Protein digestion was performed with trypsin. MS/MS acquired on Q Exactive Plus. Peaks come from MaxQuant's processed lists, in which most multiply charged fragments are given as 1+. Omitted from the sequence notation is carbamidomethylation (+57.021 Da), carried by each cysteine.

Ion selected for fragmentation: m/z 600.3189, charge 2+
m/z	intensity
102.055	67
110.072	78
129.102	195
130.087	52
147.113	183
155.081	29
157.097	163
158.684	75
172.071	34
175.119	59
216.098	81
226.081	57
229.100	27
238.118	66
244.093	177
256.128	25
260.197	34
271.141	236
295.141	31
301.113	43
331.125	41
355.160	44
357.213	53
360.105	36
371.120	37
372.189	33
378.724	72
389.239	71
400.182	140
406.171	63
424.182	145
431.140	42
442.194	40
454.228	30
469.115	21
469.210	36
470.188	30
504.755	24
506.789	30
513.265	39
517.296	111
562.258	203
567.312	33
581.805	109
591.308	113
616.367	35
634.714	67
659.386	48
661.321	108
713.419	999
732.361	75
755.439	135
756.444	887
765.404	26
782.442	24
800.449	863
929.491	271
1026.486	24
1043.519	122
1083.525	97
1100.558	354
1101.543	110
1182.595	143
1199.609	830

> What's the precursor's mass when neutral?
Using (m/z − 1.00728) × 2, the mass is 1198.623 Da.

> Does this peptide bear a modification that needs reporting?
No, nothing to report.

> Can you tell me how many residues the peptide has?
The peptide is 11 residues long.

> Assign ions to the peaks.
m/z 102.055: immonium E
m/z 129.102: a2
m/z 130.087: y1-NH3
m/z 147.113: y1
m/z 157.097: b2
m/z 172.071: int(GN)
m/z 216.098: int(NE-CO)
m/z 226.081: int(NE-H2O)
m/z 244.093: int(NE)
m/z 260.197: y2
m/z 271.141: b3
m/z 301.113: int(GNE)
m/z 331.125: int(NES)
m/z 357.213: y6²⁺
m/z 372.189: a4
m/z 389.239: y3
m/z 400.182: b4
m/z 454.228: int(PVQE)
m/z 470.188: b5-NH3
m/z 513.265: y9-H2O²⁺
m/z 517.296: y4
m/z 567.312: int(PVQEL)
m/z 591.308: precursor-H2O²⁺
m/z 616.367: y5
m/z 713.419: y6
m/z 782.442: y7-H2O
m/z 800.449: y7
m/z 929.491: y8
m/z 1083.525: y10-NH3
m/z 1100.558: y10

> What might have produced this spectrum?
VGNESPVQELK
P(correct): 99%

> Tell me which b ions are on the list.
b2, b3 and b4.

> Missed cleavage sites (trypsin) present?
No missed cleavages.

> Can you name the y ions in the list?
y1, y2, y3, y4, y5, y6, y7, y8 and y10.

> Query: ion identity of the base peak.
m/z 713.419 corresponds to y6, i.e. the last 6 residues (PVQELK), charge 1+.